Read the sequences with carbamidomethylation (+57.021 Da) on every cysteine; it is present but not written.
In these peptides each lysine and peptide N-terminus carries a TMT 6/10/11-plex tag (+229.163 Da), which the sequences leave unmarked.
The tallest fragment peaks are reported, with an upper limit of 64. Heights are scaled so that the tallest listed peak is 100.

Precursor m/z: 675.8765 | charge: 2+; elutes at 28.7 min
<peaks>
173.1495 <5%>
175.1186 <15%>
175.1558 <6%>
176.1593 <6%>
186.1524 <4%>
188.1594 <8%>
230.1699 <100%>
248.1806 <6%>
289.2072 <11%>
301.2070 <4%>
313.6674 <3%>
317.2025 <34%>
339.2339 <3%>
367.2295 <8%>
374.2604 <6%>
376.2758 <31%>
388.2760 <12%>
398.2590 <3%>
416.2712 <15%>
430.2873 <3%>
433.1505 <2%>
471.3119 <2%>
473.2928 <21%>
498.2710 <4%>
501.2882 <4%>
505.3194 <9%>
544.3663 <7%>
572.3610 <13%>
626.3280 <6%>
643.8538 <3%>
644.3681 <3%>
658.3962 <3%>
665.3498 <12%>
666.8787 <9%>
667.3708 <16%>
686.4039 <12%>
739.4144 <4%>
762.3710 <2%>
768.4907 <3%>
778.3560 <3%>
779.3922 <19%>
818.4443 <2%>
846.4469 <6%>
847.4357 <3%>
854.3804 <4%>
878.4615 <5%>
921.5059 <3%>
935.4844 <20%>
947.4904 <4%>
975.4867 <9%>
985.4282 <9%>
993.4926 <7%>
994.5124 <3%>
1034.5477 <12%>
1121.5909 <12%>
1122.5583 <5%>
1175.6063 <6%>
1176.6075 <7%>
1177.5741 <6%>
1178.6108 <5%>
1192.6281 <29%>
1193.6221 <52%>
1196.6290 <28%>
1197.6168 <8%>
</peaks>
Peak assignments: 230.1699: intact tag, 289.2072: a1+, 317.2025: b1+, 376.2758: y1+, 388.2760: a2+, 398.2590: b2-H2O+, 416.2712: b2+, 473.2928: b3+, 505.3194: y2+, 544.3663: a4+, 572.3610: b4+, 665.3498: y3+, 686.4039: b5+, 762.3710: y4-NH3+, 779.3922: y4+, 878.4615: y5+, 935.4844: y6+, 975.4867: b7+, 1034.5477: y7+
Match: SVGVNCEK
Conf.: confident, 99%
Alternatives: none close
Elemental formula: C51[13C]8H101N13[15N]2O18S; Theoretical neutral mass: 1349.7379 Da; Precursor error: +0.4 ppm; Explained intensity: 51%; Backbone bonds with an ion: 7 of 7; From protein: G-protein coupled receptor-associated sorting protein 1 (Gprasp1, Q5U4C1); Location: 530-537; Precursor neutral mass: 1349.738 Da; Order not shown by the fragments: none

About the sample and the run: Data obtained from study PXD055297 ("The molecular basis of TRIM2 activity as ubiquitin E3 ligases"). Species in the dataset: Homo sapiens and Mus musculus. The digestion used trypsin. Peptide fragmentation: HCD.